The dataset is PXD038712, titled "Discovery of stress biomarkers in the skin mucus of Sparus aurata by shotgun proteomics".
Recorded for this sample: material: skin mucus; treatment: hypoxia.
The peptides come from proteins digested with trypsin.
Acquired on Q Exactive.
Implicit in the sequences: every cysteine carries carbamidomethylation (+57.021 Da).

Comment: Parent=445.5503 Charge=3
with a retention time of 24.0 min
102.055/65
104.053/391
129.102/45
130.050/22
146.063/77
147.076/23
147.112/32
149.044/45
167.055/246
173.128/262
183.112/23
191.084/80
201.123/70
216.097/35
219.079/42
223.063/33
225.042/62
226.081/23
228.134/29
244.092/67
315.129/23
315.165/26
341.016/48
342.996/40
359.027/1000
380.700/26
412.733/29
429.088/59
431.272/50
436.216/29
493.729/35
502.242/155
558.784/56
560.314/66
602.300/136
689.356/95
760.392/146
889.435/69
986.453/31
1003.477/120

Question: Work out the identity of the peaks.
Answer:
y1 +K: 147.11
y3 +QR: 431.27
y4 +E: 560.31
y5 +E: 689.36
y6 +A: 760.39
y6^2: 380.70
y7 +E: 889.44
y8 +N: 1003.48
y8^2: 502.24
y9^2 +I: 558.78
y10^2 +S: 602.30
b2 +MS: 219.08
y1-H2O: 129.10
y7-H2O^2: 436.22
y8-NH3: 986.45
y8-NH3^2: 493.73
a2: 191.08
int NEA: 315.13
int SIN: 315.17
imm. E: 102.06
imm. M: 104.05

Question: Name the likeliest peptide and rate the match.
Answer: MSINEAEEQRK
ID confidence: near certain